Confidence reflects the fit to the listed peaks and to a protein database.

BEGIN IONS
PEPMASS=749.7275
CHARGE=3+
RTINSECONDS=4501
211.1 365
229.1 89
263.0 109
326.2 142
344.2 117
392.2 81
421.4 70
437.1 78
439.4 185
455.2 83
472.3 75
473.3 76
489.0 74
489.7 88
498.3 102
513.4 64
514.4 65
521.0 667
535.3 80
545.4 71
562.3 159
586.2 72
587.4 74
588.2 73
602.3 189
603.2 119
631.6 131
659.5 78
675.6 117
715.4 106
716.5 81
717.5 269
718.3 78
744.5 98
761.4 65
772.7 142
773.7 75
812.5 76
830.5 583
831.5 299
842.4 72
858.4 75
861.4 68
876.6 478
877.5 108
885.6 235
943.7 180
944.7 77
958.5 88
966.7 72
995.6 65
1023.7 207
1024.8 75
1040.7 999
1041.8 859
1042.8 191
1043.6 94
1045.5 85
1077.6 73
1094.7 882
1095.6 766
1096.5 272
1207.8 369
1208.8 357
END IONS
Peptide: KPFVSTTDFAIPIIDFEGLH (almost certain)
Mods: none
Chemical formula: C107H159N23O30
Calculated mass: 2246.1623 Da
Precursor error: -0.7 ppm
Matched intensity: 50%
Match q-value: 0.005
Observed mass: 2246.161 Da
Peptide ends: one end was not made by the enzyme
Stretches of unproven order: K1-T7, D15-H20
Labelled peaks: 717.5 y6, 830.5 y7, 943.7 y8, 1040.7 y9, 521.0 y9^2, 761.4 b7, 876.6 b8, 1023.7 b9, 1094.7 b10, 1207.8 b11, 812.5 y7-H2O, 718.3 y6 iso1, 831.5 y7 iso1, 877.5 b8 iso1, 944.7 y8 iso1, 1024.8 b9 iso1, 1095.6 b10 iso1

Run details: Sample origin: Arabidopsis thaliana. Sample conditions: genotype: DCS4 overexpression (Flag tag); treatment: immunoprecipitation bait DCS4 (Flag tag). Enzyme: trypsin. Precursors were fragmented using HCD; instrument: Orbitrap Fusion. The fragment scans are low resolution (about ±0.5 m/z).